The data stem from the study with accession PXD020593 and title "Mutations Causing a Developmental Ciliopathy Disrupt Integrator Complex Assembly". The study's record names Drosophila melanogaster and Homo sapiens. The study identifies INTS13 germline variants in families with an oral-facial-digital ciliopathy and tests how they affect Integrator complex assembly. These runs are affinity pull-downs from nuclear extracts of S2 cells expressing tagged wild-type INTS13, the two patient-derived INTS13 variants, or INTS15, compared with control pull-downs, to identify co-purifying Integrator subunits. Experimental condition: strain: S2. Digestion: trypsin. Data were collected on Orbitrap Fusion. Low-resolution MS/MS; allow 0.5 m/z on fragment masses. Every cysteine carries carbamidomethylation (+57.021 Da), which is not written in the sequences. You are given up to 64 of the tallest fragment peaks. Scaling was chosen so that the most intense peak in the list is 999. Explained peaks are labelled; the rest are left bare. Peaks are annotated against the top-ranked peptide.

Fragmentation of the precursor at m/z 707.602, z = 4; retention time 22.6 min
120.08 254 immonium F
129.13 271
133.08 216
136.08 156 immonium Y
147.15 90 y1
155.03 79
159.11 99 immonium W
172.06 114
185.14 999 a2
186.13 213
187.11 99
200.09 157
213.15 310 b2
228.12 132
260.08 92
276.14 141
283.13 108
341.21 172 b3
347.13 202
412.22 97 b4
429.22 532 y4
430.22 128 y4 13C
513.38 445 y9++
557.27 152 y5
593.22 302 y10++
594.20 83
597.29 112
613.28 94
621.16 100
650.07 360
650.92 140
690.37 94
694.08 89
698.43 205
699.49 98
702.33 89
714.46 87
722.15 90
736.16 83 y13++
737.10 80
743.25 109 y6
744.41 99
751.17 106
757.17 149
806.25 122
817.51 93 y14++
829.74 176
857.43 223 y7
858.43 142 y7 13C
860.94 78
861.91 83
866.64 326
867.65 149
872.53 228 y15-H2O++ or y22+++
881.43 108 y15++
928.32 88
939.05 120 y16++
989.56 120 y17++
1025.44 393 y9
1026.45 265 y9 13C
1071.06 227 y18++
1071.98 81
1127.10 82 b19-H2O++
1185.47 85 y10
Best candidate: LVQAFQYTDKYGEVCPANWKPGQK
Reliability: 99%
Runners-up: none
Theoretical neutral mass: 2826.3799 Da
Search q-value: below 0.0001
Precursor neutral mass: 2826.379 Da
Order taken from the database: L1-V2, F5-Q6, G12-V14, P16-A17, P21-Q23